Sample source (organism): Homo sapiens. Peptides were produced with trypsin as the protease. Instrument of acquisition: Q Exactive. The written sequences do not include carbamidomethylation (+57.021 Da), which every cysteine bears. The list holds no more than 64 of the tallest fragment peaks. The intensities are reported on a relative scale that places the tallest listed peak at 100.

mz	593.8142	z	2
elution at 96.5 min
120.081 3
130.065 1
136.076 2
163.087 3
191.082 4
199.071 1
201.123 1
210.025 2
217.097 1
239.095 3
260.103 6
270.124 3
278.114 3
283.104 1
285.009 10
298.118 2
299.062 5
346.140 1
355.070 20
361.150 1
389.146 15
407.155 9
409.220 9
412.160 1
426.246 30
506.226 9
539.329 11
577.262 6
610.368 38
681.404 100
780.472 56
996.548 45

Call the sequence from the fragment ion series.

Precursor: m/z 593.8142; charge: 2+; neutral mass: 1185.614 Da.

y ladder, starting at 19.018 for water plus a proton, read from the C-terminus:
y 426.246: +407.228 = a gap, left open
y 539.329: +113.083 = L/I
y 610.368: +71.039 = A
y 681.404: +71.036 = A
y 780.472: +99.068 = V
y 996.548: +216.076 = a gap (could be D + T, or E + S, in either order)
Difference between MH+ and the last y ion: 190.07 = F with the terminal +43.01

b series read N-terminus first; origin at a proton (1.007):
b1 191.082: +190.075 = F with the terminal +43.01
b2 278.114: +87.032 = S
b3 407.155: +129.041 = E
b4 506.226: +99.071 = V
b5 577.262: +71.036 = A

Putting the steps together: (+43.01)-FSEVAAL[407.228]. This is not a full sequence. Mass does not tell L from I, so L stands for either.

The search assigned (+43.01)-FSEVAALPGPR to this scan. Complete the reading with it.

407.228 = PGPR (calculated 407.228)
The peptide's calculated mass is 1185.614 Da.

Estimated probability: 90%
Ion assignments:
120.08: imm(F)
163.09: a1
191.08: b1
260.10: b2-H2O
278.11: b2
389.15: b3-H2O
407.16: b3
409.22: y4-NH3
426.25: y4
506.23: b4
539.33: y5
577.26: b5
610.37: y6
681.40: y7
780.47: y8
996.55: y10